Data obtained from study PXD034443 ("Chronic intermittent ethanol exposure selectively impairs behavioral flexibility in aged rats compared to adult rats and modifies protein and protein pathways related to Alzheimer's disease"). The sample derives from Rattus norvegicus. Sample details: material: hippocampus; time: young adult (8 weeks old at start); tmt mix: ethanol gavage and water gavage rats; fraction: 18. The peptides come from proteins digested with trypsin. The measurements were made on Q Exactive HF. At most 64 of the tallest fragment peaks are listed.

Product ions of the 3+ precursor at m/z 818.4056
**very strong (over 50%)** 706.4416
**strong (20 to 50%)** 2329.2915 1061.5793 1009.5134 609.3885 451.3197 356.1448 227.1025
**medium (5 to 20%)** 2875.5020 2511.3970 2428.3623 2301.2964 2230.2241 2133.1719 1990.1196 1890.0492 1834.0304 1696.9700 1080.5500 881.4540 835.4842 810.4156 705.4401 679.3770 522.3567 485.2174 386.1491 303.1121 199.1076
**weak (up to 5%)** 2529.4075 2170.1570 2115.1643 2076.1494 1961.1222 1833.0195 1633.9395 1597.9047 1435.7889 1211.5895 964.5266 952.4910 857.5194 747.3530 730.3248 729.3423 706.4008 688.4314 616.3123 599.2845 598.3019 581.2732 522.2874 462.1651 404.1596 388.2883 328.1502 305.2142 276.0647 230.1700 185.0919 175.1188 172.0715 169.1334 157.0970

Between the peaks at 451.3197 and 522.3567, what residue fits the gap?
That is a gap of 71.0370, so it matches alanine (A) (residue mass 71.0371).

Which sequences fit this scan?
NGMTVLMMGSADALPEEPSAK(+304.21) (prob. 99%)

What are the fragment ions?
706.44 y4+, 1061.58 y7+, 227.10 internal PE, 356.14 internal PEE, 451.32 y1+, 609.39 y3+, 522.36 y2+, 199.11 internal PE-CO, 835.48 y5+, 386.15 b4-H2O+, 485.22 b5-H2O+, 303.11 b3+, 599.28 b6-NH3+, 964.53 y6+, 616.31 b6+, 729.34 b7-H2O+, 747.35 b7+, 157.10 internal PS-CO, 185.09 internal PS, 730.32 b7-NH3+, 172.07 b2+, 598.30 b6-H2O+, 305.21 cleaved tag, 688.43 y4-H2O+, 404.16 b4+, 522.29 y7-H2O++

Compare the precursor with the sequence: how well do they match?
The calculated value is m/z 818.4064, and the resulting error is -0.9 ppm.

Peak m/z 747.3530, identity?
The ion observed at m/z 747.3530 is b7+. It represents the first 7 residues (NGMTVLM), charge 1+.

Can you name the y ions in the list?
y1, y2, y3, y4, y5, y6 and y7.